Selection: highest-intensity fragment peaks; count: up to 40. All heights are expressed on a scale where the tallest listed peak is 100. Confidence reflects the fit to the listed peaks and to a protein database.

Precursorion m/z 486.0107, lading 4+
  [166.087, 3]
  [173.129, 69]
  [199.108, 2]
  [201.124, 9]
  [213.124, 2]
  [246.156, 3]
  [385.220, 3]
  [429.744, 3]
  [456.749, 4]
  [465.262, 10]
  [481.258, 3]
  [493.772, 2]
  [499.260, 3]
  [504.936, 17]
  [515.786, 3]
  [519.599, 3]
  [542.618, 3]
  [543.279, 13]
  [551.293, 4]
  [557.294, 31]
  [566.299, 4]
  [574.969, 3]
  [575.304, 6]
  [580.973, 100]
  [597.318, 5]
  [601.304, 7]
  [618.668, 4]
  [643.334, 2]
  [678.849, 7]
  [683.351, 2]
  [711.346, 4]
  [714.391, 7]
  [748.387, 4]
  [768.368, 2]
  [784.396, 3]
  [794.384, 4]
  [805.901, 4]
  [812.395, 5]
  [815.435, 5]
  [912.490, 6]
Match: SILDRYYTPTISRERA
How sure: firm, 99%
Monoisotopic mass: 1940.0116 Da; Mass error: +1.1 ppm; Matched intensity: 74%; Bond coverage: 9 of 15; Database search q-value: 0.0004; Protein match: Proteasome subunit beta type-2 (Psmb2, Q9R1P3); Residues: 141-156; Neutral mass: 1940.014 Da; Residues the ladder does not order: P9-E14, R15-A16
Fragment matches: 580.973 y(14)^3 | 173.129 a(2) | 504.936 y(12)^3 | 543.279 y(13)^3 | 465.262 y(8)^2 | 201.124 b(2) | 678.849 y(11)^2 | 601.304 y(5)-NH3 | 714.391 y(6)-NH3 | 912.490 y(8)-NH3 | 597.318 y(10)^2 | 815.435 y(7)-NH3 | 456.749 y(8)-NH3^2 | 805.901 y(13)-NH3^2 | 618.668 y(15)^3 | 385.220 int LDR | 246.156 y(2) | 515.786 y(9)^2 | 199.108 int TP

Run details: No enzymatic digestion preceded the measurement of these peptides. Instrument | Q Exactive.